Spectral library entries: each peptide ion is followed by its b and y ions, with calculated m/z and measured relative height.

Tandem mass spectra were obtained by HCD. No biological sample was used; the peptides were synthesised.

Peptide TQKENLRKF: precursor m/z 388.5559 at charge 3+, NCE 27
166.086 8 y1
230.114 15 b2
282.187 3 y4++
294.181 3 y2
339.208 6 y5++
403.730 10 y6++
435.743 3 b7++
450.282 11 y3
467.777 100 y7++
487.251 2 b4
499.791 10 b8++
531.806 19 y8++
563.366 9 y4
677.409 16 y5
806.452 22 y6

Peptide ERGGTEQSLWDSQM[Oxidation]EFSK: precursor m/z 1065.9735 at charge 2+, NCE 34
147.113 27 y1
234.145 66 y2
286.151 9 b2
381.213 51 y3
501.242 10 b5
510.256 28 y4
630.284 39 b6
657.291 18 y5
673.802 12 b12++
737.831 8 b13++
758.343 30 b7
845.375 26 b8
872.382 19 y7
923.402 19 y16++
958.459 62 b9
987.409 12 y8
1144.538 45 b10
1173.488 12 y9
1259.565 100 b11
1346.597 12 b12
1474.656 27 b13

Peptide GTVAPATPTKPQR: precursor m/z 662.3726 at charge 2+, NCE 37
159.076 5 b2
175.119 5 y1
258.145 22 b3
329.182 5 b4
363.716 7 y6++
400.230 14 y3
414.240 9 y7++
449.759 2 y8++
498.285 20 y9++
528.325 3 y4
533.804 6 y10++
629.373 4 y5
726.426 53 y6
827.473 13 y7
898.510 14 y8
995.563 100 y9
1066.600 13 y10

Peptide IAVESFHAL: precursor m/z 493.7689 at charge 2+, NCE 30
132.102 3 y1
185.128 100 b2
203.139 5 y2
284.197 11 b3
340.198 38 y3
392.703 3 b7++
401.708 8 y7++
413.239 3 b4
487.266 10 y4
574.298 34 y5
703.341 48 y6
802.409 82 y7
855.436 4 b8
873.446 59 y8